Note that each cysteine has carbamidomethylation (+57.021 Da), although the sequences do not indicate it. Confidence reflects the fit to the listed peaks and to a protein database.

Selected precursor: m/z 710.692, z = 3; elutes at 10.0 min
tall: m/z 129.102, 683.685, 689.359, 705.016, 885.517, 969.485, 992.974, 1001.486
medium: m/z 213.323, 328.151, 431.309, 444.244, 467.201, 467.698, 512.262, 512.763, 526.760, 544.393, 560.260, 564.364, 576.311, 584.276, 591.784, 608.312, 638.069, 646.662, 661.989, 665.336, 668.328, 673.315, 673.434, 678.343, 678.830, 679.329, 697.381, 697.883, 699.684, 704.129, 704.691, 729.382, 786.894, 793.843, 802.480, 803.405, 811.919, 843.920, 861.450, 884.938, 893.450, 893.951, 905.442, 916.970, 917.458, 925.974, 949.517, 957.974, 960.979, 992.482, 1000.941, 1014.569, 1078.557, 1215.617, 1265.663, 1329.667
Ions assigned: 431.31 y(3) +RKK; 544.39 y(4) +I; 673.43 y(5) +E; 802.48 y(6) +E; 949.52 y(7) +M(ox); 1078.56 y(8) +E; 1215.62 y(9) +H; 608.31 y(9) 2+; 1329.67 y(10) +N; 665.34 y(10) 2+; 729.38 y(11) 2+ +K; 786.89 y(12) 2+ +D; 843.92 y(13) 2+ +N; 893.45 y(14) 2+ +V; 957.97 y(15) 2+ +E; 1001.49 y(16) 2+ +S; 444.24 b(4); 673.32 b(6) +ND; 526.76 b(9) 2+ +KNH; 793.84 b(13) 2+; 992.48 b(16) 2+ +IRK; 129.10 y(1)-H2O; 885.52 y(7)-CH4SO; 576.31 y(9)-CH4SO 2+; 1265.66 y(10)-CH4SO; 697.38 y(11)-CH4SO 2+; 811.92 y(13)-CH4SO 2+; 861.45 y(14)-CH4SO 2+; 884.94 y(14)-NH3 2+; 925.97 y(15)-CH4SO 2+; 969.49 y(16)-CH4SO 2+; 992.97 y(16)-NH3 2+; 328.15 b(3)-NH3; 689.36 parent-CH4SO 3+; 704.69 parent-H2O 3+; 705.02 parent-NH3 3+; 697.88 y(11)-CH4SO 2+ M+1; 893.95 y(14) 2+ M+1
Putative peptide: KSEVNDKNHEM(ox)EEIRKK [99%]
Modifications: oxidation on M11
Formula: C87H148N28O32S
Organism: Homo sapiens
Neutral mass: 2129.054 Da
Stretches of unproven order: R15-K16

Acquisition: Derived from Homo sapiens. Peptides were produced with trypsin as the protease. Dissociation method: HCD.